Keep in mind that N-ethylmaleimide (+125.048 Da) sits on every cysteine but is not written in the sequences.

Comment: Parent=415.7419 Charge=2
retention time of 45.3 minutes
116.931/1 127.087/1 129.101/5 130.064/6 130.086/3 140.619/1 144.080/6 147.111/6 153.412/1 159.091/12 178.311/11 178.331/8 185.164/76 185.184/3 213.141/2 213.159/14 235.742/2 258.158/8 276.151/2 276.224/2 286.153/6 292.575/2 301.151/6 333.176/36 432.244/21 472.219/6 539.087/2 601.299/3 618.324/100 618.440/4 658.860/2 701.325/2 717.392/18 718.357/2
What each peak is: y1-H2O (129.101) | y1-NH3 (130.086) | y1 (147.111) | immonium W (159.091) | a2 (185.164) | b2 (213.159) | int. VW-CO (258.158) | y2 (276.151) | int. VW (286.153) | y5-NH3 2+ (301.151) | y3 (333.176) | y4 (432.244) | int. WVGE (472.219) | y5-NH3 (601.299) | y5 (618.324) | y6 (717.392)
Ranked matches:
* LVWVGEK, 0.65
* IVWVGEK, 0.35
Mass alone cannot separate the I and L versions.
Observed mass: 829.469 Da

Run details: Organisms in this study: Yarrowia lipolytica and Rhodotorula toruloides. The sample: strain: IFO0880; material: cells; method: label-free data-dependent acquisition, Orbitrap Fusion Lumos. The enzyme used for digestion was trypsin. Note that fragmentation was by HCD.